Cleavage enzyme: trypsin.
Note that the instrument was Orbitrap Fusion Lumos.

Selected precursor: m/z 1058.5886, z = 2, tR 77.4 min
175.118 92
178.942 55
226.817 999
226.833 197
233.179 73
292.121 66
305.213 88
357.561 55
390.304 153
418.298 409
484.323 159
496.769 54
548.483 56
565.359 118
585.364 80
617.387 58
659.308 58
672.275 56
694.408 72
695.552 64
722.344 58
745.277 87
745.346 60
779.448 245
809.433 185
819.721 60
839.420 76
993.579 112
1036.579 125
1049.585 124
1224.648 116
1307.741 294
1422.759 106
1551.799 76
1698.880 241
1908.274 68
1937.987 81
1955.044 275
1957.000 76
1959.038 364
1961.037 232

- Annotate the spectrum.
  175.118 y1; 484.323 y4; 585.364 y5; 779.448 y7; 993.579 y9; 1307.741 y12; 1422.759 y13; 1551.799 y14; 1698.880 y15; 418.298 b1; 565.359 b2; 694.408 b3; 809.433 b4; 1224.648 b8; 390.304 a1; 1049.585 precursor-H2O++; 305.213 cleaved tag

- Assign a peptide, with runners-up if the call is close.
  [+304.2071]-IFEDNSLTIGHTPLVR
Conf.: 99%
Runners-up: none close

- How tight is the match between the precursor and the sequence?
  m/z calculated: 1058.5897. Resulting error: -1.1 ppm.

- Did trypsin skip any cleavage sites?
  Missed sites: 0.

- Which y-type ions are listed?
  y1, y4, y5, y7, y9, y12, y13, y14 and y15.